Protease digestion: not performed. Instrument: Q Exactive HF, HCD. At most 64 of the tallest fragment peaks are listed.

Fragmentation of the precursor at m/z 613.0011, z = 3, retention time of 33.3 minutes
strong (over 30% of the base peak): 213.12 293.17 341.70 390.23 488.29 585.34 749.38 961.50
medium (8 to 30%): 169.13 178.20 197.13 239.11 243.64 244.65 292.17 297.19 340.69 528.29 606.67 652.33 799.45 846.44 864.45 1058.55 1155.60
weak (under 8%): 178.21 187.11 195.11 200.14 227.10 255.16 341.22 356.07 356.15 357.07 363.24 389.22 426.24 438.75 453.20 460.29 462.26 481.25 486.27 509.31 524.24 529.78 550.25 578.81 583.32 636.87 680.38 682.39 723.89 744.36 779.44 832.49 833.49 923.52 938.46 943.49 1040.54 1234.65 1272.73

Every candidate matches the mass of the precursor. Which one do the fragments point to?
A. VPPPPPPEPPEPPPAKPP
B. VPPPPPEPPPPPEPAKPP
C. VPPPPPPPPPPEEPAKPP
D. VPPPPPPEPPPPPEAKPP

Option C: VPPPPPPPPPPEEPAKPP.

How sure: 98%
Interpreted peaks:
a2 169.13
y2-H2O 195.11
b2 197.13
internal AK 200.14
y2 213.12
internal PE 227.10
y5++ 255.16
internal PPP 292.17
internal PAK 297.19
y3 341.22
internal PEE 356.15
internal PPPP 389.22
internal EPAK 426.24
internal PPEE 453.20
a5 460.29
y9++ 481.25
internal PPPPP 486.27
b5 488.29
y5 509.31
internal PEEPA 524.24
y10++ 529.78
internal PPPEE 550.25
internal PPPPPP 583.32
b6 585.34
internal PEEPAK 652.33
b7 682.39
y14++ 723.89
y7-H2O 749.38
b8 779.44
y8-H2O 846.44
y8 864.45
y9-H2O 943.49
y9 961.50
y10-H2O 1040.54
y10 1058.55
y11 1155.60
y12-H2O 1234.65